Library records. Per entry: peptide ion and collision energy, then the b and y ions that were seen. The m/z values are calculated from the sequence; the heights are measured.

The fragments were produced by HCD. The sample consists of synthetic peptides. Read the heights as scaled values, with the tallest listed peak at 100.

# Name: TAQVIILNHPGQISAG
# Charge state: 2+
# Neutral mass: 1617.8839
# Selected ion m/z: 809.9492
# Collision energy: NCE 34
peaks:
147.076: I = 4 (y2)
173.092: I = 29 (b2)
234.108: I = 5 (y3)
301.151: I = 100 (b3)
347.193: I = 2 (y4)
400.219: I = 55 (b4)
513.303: I = 20 (b5)
626.387: I = 6 (b6)
629.325: I = 59 (y7)
766.384: I = 11 (y8)
880.427: I = 17 (y9)
990.573: I = 4 (b9)
993.511: I = 22 (y10)
1106.595: I = 31 (y11)
1144.647: I = 2 (b11)
1219.679: I = 32 (y12)
1272.706: I = 5 (b12)
1318.748: I = 13 (y13)
1385.790: I = 2 (b13)

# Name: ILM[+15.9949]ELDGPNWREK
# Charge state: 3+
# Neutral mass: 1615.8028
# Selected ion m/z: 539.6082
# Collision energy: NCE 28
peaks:
147.113: I = 4 (y1)
227.175: I = 16 (b2)
374.211: I = 2 (b3)
415.219: I = 3 (y6++)
443.730: I = 23 (y7++)
501.244: I = 5 (y8++)
503.253: I = 3 (b4)
557.786: I = 9 (y9++)
622.307: I = 24 (y10++)
695.825: I = 100 (y11++)
731.364: I = 1 (b6)
732.379: I = 2 (y5)
752.367: I = 52 (y12++)
829.432: I = 4 (y6)
886.453: I = 17 (y7)
1001.480: I = 7 (y8)
1114.564: I = 3 (y9)
1243.607: I = 1 (y10)

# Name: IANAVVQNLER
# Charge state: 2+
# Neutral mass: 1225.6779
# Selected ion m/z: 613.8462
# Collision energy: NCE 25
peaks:
175.119: I = 6 (y1)
185.128: I = 21 (b2)
299.171: I = 26 (b3)
304.162: I = 7 (y2)
370.208: I = 34 (b4)
417.246: I = 4 (y3)
429.246: I = 2 (y7++)
464.764: I = 2 (y8++)
469.277: I = 22 (b5)
521.786: I = 12 (y9++)
531.289: I = 14 (y4)
557.304: I = 5 (y10++)
568.345: I = 5 (b6)
659.347: I = 38 (y5)
696.404: I = 2 (b7)
758.416: I = 100 (y6)
857.484: I = 48 (y7)
923.531: I = 1 (b9)
928.521: I = 17 (y8)
1042.564: I = 23 (y9)
1113.601: I = 8 (y10)

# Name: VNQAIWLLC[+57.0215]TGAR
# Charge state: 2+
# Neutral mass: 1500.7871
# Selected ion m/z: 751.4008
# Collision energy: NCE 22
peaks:
175.119: I = 4 (y1)
214.119: I = 8 (b2)
246.156: I = 4 (y2)
303.178: I = 10 (y3)
342.177: I = 21 (b3)
404.225: I = 13 (y4)
413.214: I = 43 (b4)
526.298: I = 49 (b5)
564.256: I = 42 (y5)
644.845: I = 16 (y11++)
677.340: I = 48 (y6)
701.867: I = 5 (y12++)
712.378: I = 17 (b6)
790.424: I = 42 (y7)
825.462: I = 14 (b7)
938.546: I = 10 (b8)
976.503: I = 100 (y8)
1089.587: I = 30 (y9)
1098.576: I = 3 (b9)
1160.625: I = 17 (y10)
1199.624: I = 1 (b10)
1288.683: I = 5 (y11)